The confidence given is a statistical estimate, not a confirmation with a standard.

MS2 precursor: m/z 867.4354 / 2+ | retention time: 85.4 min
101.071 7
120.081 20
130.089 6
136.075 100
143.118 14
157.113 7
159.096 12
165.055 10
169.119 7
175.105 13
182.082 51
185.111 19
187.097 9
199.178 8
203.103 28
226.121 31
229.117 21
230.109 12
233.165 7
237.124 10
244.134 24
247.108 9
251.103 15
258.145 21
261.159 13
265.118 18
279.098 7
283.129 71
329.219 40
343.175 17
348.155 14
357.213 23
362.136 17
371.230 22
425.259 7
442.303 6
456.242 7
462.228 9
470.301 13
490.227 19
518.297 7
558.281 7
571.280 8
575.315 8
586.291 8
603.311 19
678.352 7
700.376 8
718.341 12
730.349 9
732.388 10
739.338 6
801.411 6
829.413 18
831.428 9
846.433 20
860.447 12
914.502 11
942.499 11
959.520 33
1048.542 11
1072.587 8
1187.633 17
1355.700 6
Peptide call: VSGILFDNIIDYTTY 0.99
Formula: C81H120N16O26
Theoretical neutral mass: 1732.8560 Da
Precursor error: +0.2 ppm
Intensity explained: 63%
Bonds covered: 9 of 14
Observed mass: 1732.856 Da
Labelled peaks:
101.071 7 none
120.081 20 imm(F)
130.089 6 none
136.075 100 imm(Y)
143.118 14 none
157.113 7 none
159.096 12 none
165.055 10 none
169.119 7 none
175.105 13 none
182.082 51 y1
185.111 19 none
187.097 9 none
199.178 8 none
203.103 28 int. TT
226.121 31 b3-18
229.117 21 int. ID
230.109 12 none
233.165 7 int. LF-28
237.124 10 none
244.134 24 none
247.108 9 none
251.103 15 int. DY-28
258.145 21 int. SGI
261.159 13 int. LF
265.118 18 y2-18
279.098 7 int. DY
283.129 71 y2
329.219 40 a4
343.175 17 none
348.155 14 none
357.213 23 b4
362.136 17 none
371.230 22 int. SGIL
425.259 7 none
442.303 6 a5
456.242 7 int. DNII
462.228 9 none
470.301 13 b5
490.227 19 int. LFDN
518.297 7 none
558.281 7 none
571.280 8 none
575.315 8 none
586.291 8 none
603.311 19 none
678.352 7 none
700.376 8 none
718.341 12 none
730.349 9 none
732.388 10 b7
739.338 6 none
801.411 6 none
829.413 18 b8-17
831.428 9 none
846.433 20 b8
860.447 12 none
914.502 11 none
942.499 11 b9-17
959.520 33 b9
1048.542 11 none
1072.587 8 b10
1187.633 17 b11
1355.700 6 none

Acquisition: The digesting enzyme was trypsin.